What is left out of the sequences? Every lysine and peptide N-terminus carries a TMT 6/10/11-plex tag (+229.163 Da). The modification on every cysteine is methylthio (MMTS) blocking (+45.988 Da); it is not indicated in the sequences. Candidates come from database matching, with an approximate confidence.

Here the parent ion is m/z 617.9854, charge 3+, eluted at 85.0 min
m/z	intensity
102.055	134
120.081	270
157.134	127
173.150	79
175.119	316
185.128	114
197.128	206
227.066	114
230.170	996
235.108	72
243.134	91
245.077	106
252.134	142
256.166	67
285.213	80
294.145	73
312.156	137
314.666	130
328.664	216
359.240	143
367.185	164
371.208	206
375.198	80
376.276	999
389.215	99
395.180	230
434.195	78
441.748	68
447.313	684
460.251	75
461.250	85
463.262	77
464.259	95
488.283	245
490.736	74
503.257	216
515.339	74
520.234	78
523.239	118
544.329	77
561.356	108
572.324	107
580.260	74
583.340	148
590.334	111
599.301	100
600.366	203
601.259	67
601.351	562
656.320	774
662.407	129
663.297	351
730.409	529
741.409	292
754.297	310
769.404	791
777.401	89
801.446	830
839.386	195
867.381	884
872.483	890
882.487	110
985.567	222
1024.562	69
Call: GEGGS[Phospho]GLLAAIEEAIR, probability 99%
Modifications: phosphorylation on S5; Monoisotopic mass: 1850.9342 Da; Precursor error: +0.1 ppm; Explained intensity: 52%; Bond coverage: 8 of 15; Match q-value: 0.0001; Taxon: Mus musculus; Measured neutral mass: 1850.934 Da; Order taken from the database: G1-G6, I11-E12, A14-I15
Peak labels:
102.055: immonium E
157.134: internal-LA-CO
175.119: y1
185.128: internal-LA
230.170: cleaved tag
243.134: internal-IE
256.166: internal-LAA
359.240: y3
488.283: y4
599.301: b5-H3PO4
656.320: b6-H3PO4
730.409: y6
754.297: b6
769.404: b7-H3PO4
801.446: y7
839.386: a7
867.381: b7
872.483: y8
882.487: b8-H3PO4
985.567: y9
1024.562: b10-H3PO4

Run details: Organism: Mus musculus. Cleavage enzyme: trypsin. Run on Orbitrap Fusion Lumos.